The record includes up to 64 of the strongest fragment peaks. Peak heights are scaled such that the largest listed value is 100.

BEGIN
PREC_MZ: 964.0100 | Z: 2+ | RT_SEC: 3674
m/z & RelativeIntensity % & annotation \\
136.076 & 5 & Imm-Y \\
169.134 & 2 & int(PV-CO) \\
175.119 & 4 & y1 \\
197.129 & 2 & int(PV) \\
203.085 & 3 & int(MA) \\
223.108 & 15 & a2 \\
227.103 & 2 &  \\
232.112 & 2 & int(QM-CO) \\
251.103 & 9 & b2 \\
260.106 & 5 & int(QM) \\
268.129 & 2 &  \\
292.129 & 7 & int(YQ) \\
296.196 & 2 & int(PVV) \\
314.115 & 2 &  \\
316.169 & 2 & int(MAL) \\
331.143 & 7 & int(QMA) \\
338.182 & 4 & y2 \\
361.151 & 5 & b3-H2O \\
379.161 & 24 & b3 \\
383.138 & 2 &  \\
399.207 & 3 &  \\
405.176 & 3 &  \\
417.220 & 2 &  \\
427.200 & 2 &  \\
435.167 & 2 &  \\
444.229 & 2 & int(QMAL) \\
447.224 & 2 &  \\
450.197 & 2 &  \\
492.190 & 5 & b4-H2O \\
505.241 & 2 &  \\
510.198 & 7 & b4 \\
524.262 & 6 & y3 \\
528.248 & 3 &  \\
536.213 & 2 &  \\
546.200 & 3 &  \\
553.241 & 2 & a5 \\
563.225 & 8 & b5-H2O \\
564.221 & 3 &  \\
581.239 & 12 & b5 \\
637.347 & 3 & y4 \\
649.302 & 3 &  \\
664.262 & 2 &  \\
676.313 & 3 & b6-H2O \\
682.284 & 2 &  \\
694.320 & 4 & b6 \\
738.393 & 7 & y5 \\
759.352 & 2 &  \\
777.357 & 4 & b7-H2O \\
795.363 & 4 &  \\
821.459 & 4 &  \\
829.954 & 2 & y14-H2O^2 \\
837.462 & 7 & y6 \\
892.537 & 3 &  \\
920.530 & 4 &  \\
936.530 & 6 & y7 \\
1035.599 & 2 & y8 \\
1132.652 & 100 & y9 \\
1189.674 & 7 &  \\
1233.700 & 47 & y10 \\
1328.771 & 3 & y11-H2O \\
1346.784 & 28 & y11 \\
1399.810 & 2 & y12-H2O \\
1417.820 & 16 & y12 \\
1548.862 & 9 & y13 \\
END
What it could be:
#1 SYQMALTPVVVTLWYR: very strong, 99%
Molecular formula: C91H139N21O23S | Theoretical neutral mass: 1926.0073 Da | Precursor mass error: -1.0 ppm | Cleavages seen: 14 of 15 | Source protein: Cyclin-dependent kinase 4 (CDK4, P11802) | Location: 166-181 | Observed mass: 1926.005 Da | Stretches of unproven order: S1-Y2

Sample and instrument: The sample was taken from Homo sapiens. Precursors were fragmented using HCD.